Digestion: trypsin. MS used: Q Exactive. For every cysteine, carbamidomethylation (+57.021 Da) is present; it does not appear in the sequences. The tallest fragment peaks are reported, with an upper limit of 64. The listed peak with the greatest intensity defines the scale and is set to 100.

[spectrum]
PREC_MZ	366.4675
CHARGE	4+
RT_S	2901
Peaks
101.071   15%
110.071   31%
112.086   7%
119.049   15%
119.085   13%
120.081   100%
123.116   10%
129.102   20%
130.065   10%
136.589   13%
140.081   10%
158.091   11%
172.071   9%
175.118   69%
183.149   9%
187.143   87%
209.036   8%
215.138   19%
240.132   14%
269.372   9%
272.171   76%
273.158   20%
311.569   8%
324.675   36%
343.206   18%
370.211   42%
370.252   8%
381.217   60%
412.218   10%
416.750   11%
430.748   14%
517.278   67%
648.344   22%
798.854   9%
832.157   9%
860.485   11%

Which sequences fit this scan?
KPADVHLVFLAPR
Match probability: 99%
Lower-ranked matches: none

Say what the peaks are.
110.071: imm. H; 112.086: imm. R-NH3; 120.081: imm. F; 136.589: y2^2+; 158.091: y1-NH3; 175.118: y1; 272.171: y2; 324.675: b6^2+; 343.206: y3; 381.217: b7^2+; 412.218: b4; 430.748: b8^2+; 648.344: b6; 860.485: b8

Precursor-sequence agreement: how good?
We calculate m/z 366.4687, so the error is -3.2 ppm.

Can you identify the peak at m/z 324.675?
The ion observed at m/z 324.675 is b6^2+. It represents the first 6 residues (KPADVH), charge 2+.